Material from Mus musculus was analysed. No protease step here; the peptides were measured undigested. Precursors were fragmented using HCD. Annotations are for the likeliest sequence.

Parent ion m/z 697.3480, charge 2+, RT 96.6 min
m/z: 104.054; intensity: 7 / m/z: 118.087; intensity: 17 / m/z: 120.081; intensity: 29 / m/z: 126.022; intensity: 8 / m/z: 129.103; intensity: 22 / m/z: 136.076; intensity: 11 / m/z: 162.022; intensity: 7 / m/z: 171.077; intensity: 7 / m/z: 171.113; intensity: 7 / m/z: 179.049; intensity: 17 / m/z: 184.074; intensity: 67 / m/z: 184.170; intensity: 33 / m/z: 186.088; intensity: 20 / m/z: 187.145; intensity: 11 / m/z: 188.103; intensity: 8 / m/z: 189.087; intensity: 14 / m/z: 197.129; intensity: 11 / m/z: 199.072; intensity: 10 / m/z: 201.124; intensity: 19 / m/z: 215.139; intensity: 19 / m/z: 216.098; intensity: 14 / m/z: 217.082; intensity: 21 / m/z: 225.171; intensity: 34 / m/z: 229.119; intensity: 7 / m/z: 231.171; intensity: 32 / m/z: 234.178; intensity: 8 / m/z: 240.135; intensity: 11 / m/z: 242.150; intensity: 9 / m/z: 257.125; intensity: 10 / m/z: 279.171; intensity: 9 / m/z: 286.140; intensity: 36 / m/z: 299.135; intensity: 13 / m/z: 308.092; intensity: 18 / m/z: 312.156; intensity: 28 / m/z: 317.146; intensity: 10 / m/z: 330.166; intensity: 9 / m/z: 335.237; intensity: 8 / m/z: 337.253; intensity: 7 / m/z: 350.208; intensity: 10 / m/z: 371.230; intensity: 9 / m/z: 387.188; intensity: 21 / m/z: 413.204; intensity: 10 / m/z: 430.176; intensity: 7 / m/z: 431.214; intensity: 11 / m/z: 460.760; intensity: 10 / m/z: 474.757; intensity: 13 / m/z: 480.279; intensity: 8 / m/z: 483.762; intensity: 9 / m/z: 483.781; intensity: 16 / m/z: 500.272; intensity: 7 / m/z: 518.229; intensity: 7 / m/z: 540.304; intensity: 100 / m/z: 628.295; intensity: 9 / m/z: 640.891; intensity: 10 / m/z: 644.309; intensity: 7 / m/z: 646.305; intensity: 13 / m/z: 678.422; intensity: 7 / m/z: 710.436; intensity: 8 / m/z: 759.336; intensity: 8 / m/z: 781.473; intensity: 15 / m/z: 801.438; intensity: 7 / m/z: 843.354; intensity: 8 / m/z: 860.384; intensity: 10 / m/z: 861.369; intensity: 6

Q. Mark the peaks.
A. Imm-M = 104.054; y1 = 118.087; a2 = 189.087; b2-H2O = 199.072; b2 = 217.082; y2 = 231.171; LGD internal = 286.140; TNT-H2O internal = 299.135; b3-H2O = 312.156; TNT internal = 317.146; b3 = 330.166; TLGD internal = 387.188; b4-H2O = 413.204; b4 = 431.214; b6-H2O = 628.295; b6 = 646.305; b7-H2O = 759.336; b8-H2O = 860.384; b8-NH3 = 861.369

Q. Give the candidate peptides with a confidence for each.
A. DTITNTMTLGDIV
Assignment confidence: 0.99